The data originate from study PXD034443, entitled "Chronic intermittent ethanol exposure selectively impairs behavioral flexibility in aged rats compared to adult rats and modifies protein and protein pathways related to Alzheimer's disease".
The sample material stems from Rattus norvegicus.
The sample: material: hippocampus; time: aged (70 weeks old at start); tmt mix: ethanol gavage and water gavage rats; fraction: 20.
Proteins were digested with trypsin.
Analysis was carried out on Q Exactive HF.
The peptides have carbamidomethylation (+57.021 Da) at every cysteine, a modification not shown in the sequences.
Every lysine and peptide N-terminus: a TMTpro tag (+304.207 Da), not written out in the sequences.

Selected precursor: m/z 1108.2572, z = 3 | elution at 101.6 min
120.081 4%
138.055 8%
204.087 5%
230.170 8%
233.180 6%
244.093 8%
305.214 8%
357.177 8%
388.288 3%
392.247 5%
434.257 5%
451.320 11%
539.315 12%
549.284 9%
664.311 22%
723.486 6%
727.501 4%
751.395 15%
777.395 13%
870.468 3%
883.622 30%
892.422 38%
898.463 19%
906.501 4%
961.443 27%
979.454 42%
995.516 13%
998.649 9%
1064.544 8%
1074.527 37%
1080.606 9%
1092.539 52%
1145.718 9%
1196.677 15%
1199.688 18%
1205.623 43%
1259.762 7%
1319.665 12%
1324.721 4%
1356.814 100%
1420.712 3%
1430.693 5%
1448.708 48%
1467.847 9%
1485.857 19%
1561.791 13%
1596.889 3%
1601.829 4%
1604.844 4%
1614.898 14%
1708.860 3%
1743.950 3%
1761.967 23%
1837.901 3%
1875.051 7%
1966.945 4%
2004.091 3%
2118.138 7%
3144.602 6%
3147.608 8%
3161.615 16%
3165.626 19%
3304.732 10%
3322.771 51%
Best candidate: EDDLDSLINEIFEEPNFDKK
P(correct): 99%
Competing matches: nothing close
PTMs: only the fixed ones
Calculated monoisotopic mass: 3321.7438 Da
Error: +1.8 ppm
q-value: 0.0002
Observed mass: 3321.750 Da
Residues whose order the peaks leave open: none
Annotation:
120.081 4% <Imm-F>
138.055 8% <?>
204.087 5% <?>
230.170 8% <?>
233.180 6% <?>
244.093 8% <internal-NE>
305.214 8% <intact tag>
357.177 8% <internal-INE>
388.288 3% <?>
392.247 5% <?>
434.257 5% <b1>
451.320 11% <y1>
539.315 12% <?>
549.284 9% <b2>
664.311 22% <b3>
723.486 6% <?>
727.501 4% <?>
751.395 15% <?>
777.395 13% <b4>
870.468 3% <?>
883.622 30% <y2>
892.422 38% <b5>
898.463 19% <?>
906.501 4% <internal-PNFDK>
961.443 27% <b6-H2O>
979.454 42% <b6>
995.516 13% <?>
998.649 9% <y3>
1064.544 8% <a7>
1074.527 37% <b7-H2O>
1080.606 9% <?>
1092.539 52% <b7>
1145.718 9% <y4>
1196.677 15% <?>
1199.688 18% <?>
1205.623 43% <b8>
1259.762 7% <y5>
1319.665 12% <b9>
1324.721 4% <?>
1356.814 100% <y6>
1420.712 3% <a10>
1430.693 5% <b10-H2O>
1448.708 48% <b10>
1467.847 9% <y7-H2O>
1485.857 19% <y7>
1561.791 13% <b11>
1596.889 3% <y8-H2O>
1601.829 4% <?>
1604.844 4% <?>
1614.898 14% <y8>
1708.860 3% <b12>
1743.950 3% <y9-H2O>
1761.967 23% <y9>
1837.901 3% <b13>
1875.051 7% <y10>
1966.945 4% <b14>
2004.091 3% <y11>
2118.138 7% <y12>
3144.602 6% <?>
3147.608 8% <?>
3161.615 16% <?>
3165.626 19% <?>
3304.732 10% <?>
3322.771 51% <parent>